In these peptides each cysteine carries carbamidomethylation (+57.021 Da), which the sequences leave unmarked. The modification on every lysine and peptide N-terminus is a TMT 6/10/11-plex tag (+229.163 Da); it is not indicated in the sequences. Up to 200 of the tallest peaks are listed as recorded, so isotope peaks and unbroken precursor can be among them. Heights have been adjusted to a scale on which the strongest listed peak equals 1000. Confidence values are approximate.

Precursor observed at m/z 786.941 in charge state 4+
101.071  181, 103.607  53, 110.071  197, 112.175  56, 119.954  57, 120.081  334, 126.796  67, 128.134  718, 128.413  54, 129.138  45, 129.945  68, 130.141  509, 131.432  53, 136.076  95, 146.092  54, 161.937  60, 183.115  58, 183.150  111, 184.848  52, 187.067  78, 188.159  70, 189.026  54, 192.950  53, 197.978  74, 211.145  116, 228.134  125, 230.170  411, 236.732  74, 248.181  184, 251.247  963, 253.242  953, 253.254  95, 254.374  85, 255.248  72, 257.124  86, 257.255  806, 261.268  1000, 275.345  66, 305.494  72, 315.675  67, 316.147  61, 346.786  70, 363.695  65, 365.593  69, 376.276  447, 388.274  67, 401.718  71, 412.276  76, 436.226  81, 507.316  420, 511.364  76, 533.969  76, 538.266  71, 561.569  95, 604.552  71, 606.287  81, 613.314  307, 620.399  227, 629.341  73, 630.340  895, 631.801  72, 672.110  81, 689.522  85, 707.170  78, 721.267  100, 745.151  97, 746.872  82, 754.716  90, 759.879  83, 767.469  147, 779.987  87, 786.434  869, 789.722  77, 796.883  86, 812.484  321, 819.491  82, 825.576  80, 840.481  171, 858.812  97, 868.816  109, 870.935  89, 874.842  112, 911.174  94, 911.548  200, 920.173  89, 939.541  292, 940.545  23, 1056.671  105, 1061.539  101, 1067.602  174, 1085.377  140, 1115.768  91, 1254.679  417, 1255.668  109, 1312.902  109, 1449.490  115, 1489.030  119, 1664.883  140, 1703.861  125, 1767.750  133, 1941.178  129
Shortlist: {"REDPIVQQQLNALRPEFNFLMK": 0.90}
Modifications: only the fixed ones; Intensity explained: 36%; Cleavages seen: 9 of 21; Neutral mass: 3143.735 Da
Annotation:
- 101.071: Imm-Q
- 120.081: Imm-F
- 128.134: reporter ion
- 129.138: reporter ion
- 130.141: reporter ion
- 230.170: tag ion
- 315.675: b3 2+
- 376.276: y1
- 507.316: y2
- 613.314: b3-NH3
- 620.399: y3
- 630.340: b3
- 767.469: y4
- 812.484: a5
- 840.481: b5
- 911.548: a6
- 939.541: b6
- 940.545: b6 isotope
- 1067.602: b7
- 1254.679: y8

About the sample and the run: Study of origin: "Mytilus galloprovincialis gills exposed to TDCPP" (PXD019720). organism=Mytilus galloprovincialis. Experimental condition: run type: fraction series; material: gills; mixed conditions: control, solvent control (acetone) and TDCPP 10 µg/L at 7 and 28 days; extract: high pH reversed-phase peptide fraction; fraction: fraction 7. The digesting enzyme was trypsin. Instrument | LTQ Orbitrap Elite.